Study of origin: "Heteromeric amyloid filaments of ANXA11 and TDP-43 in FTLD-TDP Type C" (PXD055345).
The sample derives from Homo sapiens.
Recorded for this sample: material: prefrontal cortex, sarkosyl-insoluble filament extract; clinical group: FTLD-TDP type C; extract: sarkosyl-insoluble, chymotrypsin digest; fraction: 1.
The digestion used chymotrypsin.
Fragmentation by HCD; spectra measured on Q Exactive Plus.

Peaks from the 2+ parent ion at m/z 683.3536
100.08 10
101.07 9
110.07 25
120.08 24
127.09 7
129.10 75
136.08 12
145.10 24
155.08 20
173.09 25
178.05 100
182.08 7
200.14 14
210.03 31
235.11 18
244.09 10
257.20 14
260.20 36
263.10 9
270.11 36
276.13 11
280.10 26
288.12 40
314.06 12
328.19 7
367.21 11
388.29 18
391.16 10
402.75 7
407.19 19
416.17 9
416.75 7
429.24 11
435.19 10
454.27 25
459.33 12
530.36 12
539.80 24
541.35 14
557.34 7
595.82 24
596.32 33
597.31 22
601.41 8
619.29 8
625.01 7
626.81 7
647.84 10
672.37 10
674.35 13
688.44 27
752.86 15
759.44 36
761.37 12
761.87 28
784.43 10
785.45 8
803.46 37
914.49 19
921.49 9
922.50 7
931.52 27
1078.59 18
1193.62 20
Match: ATDFQDSAAAKKL
Assignment confidence: very high, 99%
Modifications: none | Chemical formula: C59H96N16O21 | Precursor error: -0.7 ppm | Bonds covered: 11 of 12 | From protein: Alpha-1-antichymotrypsin (SERPINA3, P01011) | Residues: 167-179 | Taxon: Homo sapiens | Measured neutral mass: 1364.693 Da | Residues whose order the peaks leave open: K12-L13
Annotation: imm(Q) = 101.07, imm(F) = 120.08, a2 = 145.10, b2-H2O = 155.08, b2 = 173.09, internal-AK = 200.14, internal-DF-CO = 235.11, internal-QD = 244.09, internal-KK = 257.20, y2 = 260.20, internal-DF = 263.10, b3-H2O = 270.11, internal-FQ = 276.13, b3 = 288.12, y3 = 388.29, internal-DFQ = 391.16, a4 = 407.19, b4 = 435.19, y4 = 459.33, y5 = 530.36, y10^2 = 539.80, y11^2 = 597.31, y6 = 601.41, y12^2 = 647.84, prec-H2O^2 = 674.35, y7 = 688.44, y8-H2O = 785.45, y8 = 803.46, y9-NH3 = 914.49, y9 = 931.52, y10 = 1078.59, y11 = 1193.62